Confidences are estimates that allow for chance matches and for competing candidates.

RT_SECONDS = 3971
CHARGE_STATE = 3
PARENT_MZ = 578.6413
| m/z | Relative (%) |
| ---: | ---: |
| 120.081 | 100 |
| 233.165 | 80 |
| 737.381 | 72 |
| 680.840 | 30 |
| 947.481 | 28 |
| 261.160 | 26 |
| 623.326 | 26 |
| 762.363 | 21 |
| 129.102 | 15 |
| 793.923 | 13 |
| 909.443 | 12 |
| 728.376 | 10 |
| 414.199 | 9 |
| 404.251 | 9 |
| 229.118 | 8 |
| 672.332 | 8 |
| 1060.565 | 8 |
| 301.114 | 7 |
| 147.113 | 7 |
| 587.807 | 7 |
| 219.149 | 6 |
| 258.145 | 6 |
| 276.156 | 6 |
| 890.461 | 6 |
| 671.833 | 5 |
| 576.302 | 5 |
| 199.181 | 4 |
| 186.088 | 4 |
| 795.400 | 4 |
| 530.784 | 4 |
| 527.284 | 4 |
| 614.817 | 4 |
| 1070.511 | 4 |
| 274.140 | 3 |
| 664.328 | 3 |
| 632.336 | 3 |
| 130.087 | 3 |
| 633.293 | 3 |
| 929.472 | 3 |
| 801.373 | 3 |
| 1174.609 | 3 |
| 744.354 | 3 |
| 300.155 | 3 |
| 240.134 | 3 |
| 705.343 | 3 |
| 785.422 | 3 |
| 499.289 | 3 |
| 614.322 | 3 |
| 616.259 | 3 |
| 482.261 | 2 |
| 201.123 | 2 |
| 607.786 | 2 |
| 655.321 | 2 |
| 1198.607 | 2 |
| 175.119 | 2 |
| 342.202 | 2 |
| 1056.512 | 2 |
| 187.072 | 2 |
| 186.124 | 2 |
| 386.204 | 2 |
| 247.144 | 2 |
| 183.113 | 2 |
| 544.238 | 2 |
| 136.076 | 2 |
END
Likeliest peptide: unidentified

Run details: The sample was digested using trypsin. Instrument = Q Exactive HF; fragmentation = HCD.